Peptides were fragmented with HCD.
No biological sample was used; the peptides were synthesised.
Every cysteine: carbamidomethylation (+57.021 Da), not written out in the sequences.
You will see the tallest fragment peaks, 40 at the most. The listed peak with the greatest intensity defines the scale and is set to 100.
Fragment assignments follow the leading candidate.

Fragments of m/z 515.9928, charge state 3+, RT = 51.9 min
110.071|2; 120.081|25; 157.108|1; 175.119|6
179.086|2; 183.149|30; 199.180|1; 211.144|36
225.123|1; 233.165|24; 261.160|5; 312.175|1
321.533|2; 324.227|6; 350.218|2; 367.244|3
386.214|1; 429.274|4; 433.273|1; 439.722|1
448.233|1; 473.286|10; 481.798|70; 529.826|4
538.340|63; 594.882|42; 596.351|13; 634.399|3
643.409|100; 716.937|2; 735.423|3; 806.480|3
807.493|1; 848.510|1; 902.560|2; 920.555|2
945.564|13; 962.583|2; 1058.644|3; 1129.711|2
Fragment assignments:
y1 175.119
y4 386.214
y6 596.351
y8^2 433.273
y9 962.583
y9^2 481.798
y10^2 538.340
y11^2 594.882
y12^2 643.409
y12^3 429.274
y13^2 716.937
b2 261.160
y1-18 157.108
y7-17 735.423
y8-17 848.510
y9-17 945.564
y9-17^2 473.286
y10-17 1058.644
y10-17^2 529.826
a2 233.165
internal PL-28 183.149
internal PL 211.144
internal PLL 324.227
internal PLR 367.244
internal PLRPLG 634.399
imm F 120.081
Peptide matches:
- LFPLLPLRPLGPGR | 0.99
PTMs: none
Calculated mass: 1544.9555 Da
Precursor mass error: +0.7 ppm
Matched intensity: 95%
Bond coverage: 9 of 13
Measured neutral mass: 1544.957 Da
Order not fixed by the main ion series: L7-R8, P9-L10, G11-G13